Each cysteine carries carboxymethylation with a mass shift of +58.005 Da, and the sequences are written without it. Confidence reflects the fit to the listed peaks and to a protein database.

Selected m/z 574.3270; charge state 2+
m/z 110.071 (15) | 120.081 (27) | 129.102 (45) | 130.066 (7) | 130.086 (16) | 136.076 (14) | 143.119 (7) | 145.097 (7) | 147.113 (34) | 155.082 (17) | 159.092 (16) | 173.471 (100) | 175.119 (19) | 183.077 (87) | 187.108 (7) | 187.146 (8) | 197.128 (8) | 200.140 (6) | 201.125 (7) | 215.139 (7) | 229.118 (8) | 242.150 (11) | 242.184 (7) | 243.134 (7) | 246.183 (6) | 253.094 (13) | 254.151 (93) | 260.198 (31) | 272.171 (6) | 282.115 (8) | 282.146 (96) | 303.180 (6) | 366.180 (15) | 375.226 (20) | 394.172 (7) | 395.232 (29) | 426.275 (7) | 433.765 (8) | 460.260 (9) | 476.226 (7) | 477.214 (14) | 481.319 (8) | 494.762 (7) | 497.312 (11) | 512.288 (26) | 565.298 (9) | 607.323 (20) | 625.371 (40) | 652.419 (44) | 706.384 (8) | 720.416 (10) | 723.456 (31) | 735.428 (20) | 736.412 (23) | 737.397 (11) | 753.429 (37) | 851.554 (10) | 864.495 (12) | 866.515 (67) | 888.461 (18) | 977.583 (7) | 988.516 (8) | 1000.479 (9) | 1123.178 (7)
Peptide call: (fo)-GPVLQLHDLK [good]
PTMs: formylation on the N-terminus
Elemental formula: C52H86N14O15
Calculated monoisotopic mass: 1146.6397 Da
Matched intensity: 57%
From protein: Cell surface glycoprotein MUC18 (MCAM, P43121)
Protein's organism: Homo sapiens
Measured neutral mass: 1146.639 Da
Peaks accounted for: 147.113 = y1 | 260.198 = y2 | 375.226 = y3 | 512.288 = y4 | 625.371 = y5 | 753.429 = y6 | 866.515 = y7 | 433.765 = y7++ | 183.077 = b2 | 282.146 = b3 | 395.232 = b4 | 888.461 = b8 | 129.102 = y1-H2O | 130.086 = y1-NH3 | 155.082 = a2 | 254.151 = a3 | 197.128 = internal PV | 201.125 = internal DL-CO | 229.118 = internal DL | 242.150 = internal LQ | 253.094 = internal HD | 366.180 = internal LHD | 110.071 = imm. H

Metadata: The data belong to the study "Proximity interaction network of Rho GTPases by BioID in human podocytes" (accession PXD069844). Sampled organism(s): Homo sapiens. The sample: material: immortalized podocytes, streptavidin pulldown; treatment: BioID bait Cdc42; genotype: wild type. The digestion used trypsin. Source instrument: Orbitrap Fusion.